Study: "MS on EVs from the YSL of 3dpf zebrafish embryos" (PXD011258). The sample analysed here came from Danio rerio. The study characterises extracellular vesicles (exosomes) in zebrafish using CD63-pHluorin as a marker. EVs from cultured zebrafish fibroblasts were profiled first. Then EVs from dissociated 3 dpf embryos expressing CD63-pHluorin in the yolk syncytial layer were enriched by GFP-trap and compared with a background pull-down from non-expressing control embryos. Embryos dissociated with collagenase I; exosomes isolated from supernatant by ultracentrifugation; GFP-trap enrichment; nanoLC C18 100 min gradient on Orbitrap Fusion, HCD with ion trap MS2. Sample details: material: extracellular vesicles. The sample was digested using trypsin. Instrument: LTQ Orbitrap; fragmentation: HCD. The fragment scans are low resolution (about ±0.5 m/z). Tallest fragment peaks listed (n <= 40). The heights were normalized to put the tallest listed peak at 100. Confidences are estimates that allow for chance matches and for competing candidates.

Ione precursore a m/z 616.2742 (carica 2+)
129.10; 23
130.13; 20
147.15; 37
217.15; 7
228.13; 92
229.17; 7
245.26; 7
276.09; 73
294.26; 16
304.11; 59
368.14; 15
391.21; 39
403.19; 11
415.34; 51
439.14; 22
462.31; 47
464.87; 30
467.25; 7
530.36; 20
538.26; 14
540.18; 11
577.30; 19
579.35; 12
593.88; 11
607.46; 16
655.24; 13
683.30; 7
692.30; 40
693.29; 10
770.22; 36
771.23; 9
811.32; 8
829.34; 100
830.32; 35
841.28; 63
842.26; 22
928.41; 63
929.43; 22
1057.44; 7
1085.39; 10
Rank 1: (cam)-DMVHDDAPFK (confidence 0.75); alternatively D(cam)MVHDDAPFK (confidence 0.10)
The peaks do not settle the modification site.
Measured neutral mass: 1230.534 Da
Peaks accounted for (first sequence): y1-18 at 129.10 | y1 at 147.15 | a2 at 276.09 | y2 at 294.26 | b2 at 304.11 | y3 at 391.21 | b3 at 403.19 | y7(2+) at 415.34 | y4 at 462.31 | y8(2+) at 464.87 | y9(2+) at 530.36 | b4 at 540.18 | y5 at 577.30 | precursor-18(2+) at 607.46 | b5 at 655.24 | y6 at 692.30 | y6 iso1 at 693.29 | b6 at 770.22 | b6 iso1 at 771.23 | y7-18 at 811.32 | y7 at 829.34 | y7 iso1 at 830.32 | b7 at 841.28 | b7 iso1 at 842.26 | y8 at 928.41 | y8 iso1 at 929.43 | a9 at 1057.44 | b9 at 1085.39